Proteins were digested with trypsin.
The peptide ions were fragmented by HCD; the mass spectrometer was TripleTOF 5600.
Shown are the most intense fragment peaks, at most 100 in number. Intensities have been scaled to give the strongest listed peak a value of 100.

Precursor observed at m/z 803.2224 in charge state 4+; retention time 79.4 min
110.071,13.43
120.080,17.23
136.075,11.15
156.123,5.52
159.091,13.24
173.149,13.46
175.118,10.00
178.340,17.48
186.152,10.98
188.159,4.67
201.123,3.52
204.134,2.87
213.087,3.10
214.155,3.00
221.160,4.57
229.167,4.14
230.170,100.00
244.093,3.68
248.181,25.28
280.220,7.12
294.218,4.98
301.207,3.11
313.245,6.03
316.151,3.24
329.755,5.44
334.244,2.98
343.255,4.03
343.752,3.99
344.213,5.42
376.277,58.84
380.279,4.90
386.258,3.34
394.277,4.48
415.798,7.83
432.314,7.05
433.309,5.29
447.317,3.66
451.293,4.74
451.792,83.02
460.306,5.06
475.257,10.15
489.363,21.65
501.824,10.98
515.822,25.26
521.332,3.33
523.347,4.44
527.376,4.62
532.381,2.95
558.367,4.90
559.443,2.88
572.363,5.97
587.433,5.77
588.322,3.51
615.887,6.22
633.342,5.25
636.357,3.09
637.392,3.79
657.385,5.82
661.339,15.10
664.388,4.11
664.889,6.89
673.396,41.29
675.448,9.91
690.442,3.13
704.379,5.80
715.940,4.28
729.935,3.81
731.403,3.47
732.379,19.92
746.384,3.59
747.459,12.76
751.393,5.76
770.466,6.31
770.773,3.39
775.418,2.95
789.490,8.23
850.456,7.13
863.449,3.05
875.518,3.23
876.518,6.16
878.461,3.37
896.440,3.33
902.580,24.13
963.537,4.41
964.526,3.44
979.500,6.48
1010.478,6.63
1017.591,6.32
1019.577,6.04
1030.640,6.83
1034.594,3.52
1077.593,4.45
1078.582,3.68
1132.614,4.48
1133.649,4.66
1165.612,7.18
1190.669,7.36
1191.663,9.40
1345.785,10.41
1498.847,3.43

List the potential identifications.
* (tmt)-K(tmt)VTDQISDIVYK(tmt)DDLNWLK(tmt)	98%

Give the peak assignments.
{"136.075": "immonium Y", "159.091": "immonium W", "201.123": "int(VT)", "230.170": "intact tag", "244.093": "int(DQ)", "294.218": "b1++", "316.151": "int(VTD)", "343.752": "b2++", "376.277": "y1", "394.277": "b3++", "451.792": "b4++", "489.363": "y2", "515.822": "b5++", "521.332": "int(YK(tmt))", "559.443": "a1", "572.363": "b6++", "587.433": "b1", "588.322": "int(K(tmt)DD)", "615.887": "b7++", "636.357": "int(YK(tmt)D)", "664.388": "b8-H2O++", "664.889": "b8-NH3++", "673.396": "b8++", "675.448": "y3", "729.935": "b9++", "770.466": "b10-H2O++", "789.490": "y4", "876.518": "y10++", "902.580": "b4", "1017.591": "y6", "1030.640": "b5", "1132.614": "y7", "1345.785": "b8"}

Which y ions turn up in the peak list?
y1, y2, y3, y4, y6, y7 and y10.